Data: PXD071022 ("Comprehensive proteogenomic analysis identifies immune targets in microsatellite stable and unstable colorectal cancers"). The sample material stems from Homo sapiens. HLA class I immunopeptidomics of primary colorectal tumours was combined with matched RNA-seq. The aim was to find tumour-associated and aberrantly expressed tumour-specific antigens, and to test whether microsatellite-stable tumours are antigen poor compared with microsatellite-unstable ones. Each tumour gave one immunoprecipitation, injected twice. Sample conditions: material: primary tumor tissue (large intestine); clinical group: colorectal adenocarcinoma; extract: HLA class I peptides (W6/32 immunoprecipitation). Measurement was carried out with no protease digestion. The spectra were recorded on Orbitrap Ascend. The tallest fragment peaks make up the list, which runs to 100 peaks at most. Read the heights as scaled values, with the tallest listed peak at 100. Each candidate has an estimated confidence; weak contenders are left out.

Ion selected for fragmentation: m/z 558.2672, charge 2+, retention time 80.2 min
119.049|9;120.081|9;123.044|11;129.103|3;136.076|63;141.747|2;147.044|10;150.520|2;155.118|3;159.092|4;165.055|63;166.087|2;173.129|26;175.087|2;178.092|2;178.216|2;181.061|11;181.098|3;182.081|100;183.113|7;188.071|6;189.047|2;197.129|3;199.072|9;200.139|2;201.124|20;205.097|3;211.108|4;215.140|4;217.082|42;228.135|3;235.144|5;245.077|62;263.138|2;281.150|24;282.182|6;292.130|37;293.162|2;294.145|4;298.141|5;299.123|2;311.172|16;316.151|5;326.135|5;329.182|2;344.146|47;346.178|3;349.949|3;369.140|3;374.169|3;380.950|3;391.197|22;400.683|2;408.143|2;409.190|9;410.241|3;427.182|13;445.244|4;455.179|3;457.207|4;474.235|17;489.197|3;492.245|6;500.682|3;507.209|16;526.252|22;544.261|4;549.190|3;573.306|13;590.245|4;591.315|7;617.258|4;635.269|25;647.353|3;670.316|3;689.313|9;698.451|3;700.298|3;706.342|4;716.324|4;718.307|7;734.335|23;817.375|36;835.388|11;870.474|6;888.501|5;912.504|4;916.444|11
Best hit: DEVYQVTVY (99%)
PTMs: none
Theoretical neutral mass: 1114.5183 Da
Matched intensity: 64%
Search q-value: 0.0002
Protein: E3 ubiquitin-protein ligase Mdm2 (MDM2, Q00987)
Protein positions: 273-281
Species: Homo sapiens
Precursor neutral mass: 1114.520 Da
Peak annotations:
  182.081 y1+
  136.076 Y immonium
  245.077 b2+
  344.146 b3+
  217.082 a2+
  292.130 internal YQ
  817.375 b7-H2O+
  173.129 internal VT-CO
  635.269 b5+
  281.150 y2+
  734.335 b6+
  391.197 internal VYQ
  201.124 internal VT
  507.209 b4+
  311.172 internal QVT-H2O
  916.444 b8-H2O+
  835.388 b7+
  183.113 internal VT-H2O
  591.315 y5-H2O+
  492.245 internal YQVT
  316.151 a3+
  326.135 b3-H2O+
  706.342 a6+
  617.258 b5-H2O+
  716.324 b6-H2O+
  489.197 b4-H2O+
  228.135 internal QV
  329.182 internal QVT
  263.138 y2-H2O+
  200.139 internal QV-CO